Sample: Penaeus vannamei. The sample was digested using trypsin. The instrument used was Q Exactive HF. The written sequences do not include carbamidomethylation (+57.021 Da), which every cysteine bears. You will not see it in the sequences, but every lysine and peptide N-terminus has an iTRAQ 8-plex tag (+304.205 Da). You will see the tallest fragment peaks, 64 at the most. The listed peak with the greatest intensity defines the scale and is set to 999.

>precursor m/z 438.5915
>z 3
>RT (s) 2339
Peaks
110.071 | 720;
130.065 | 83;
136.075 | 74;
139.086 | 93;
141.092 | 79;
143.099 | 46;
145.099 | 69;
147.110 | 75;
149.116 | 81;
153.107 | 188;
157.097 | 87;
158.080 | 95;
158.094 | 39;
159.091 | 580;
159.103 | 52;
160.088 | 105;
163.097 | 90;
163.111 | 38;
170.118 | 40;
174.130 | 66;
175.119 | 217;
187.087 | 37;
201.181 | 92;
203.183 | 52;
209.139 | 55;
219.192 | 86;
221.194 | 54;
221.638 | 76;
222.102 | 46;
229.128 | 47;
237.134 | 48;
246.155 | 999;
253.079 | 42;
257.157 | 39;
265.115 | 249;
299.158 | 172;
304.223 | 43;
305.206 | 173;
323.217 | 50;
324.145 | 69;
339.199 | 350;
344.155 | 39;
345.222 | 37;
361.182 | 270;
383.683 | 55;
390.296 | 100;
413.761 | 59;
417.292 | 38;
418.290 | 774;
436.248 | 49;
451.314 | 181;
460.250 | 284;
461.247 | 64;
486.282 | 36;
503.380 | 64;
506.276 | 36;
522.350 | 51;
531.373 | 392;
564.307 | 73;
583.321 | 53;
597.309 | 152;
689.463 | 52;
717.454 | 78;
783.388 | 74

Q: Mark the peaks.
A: 175.119 y1 +R, 246.155 y2 +A, 361.182 y3 +N(deam), 460.250 y4 +V, 597.309 y5 +H, 299.158 y5++, 783.388 y6 +W, 418.290 b1 +L, 531.373 b2 +I, 717.454 b3 +W, 158.094 y1-NH3, 229.128 y2-NH3, 344.155 y3-NH3, 383.683 y6-NH3++, 390.296 a1, 503.380 a2, 689.463 a3, 209.139 internal-HV-CO, 237.134 internal-HV, 324.145 internal-WH, 110.071 immonium H, 159.091 immonium W

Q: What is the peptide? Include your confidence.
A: LIWHVN(deam)AR (confident)

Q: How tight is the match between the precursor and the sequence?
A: The m/z calculates to 438.5926, so the error is -2.4 ppm.

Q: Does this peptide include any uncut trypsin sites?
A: None.

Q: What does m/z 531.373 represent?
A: The peak at m/z 531.373 is assigned to b2, which represents the first 2 residues (LI), charge 1+.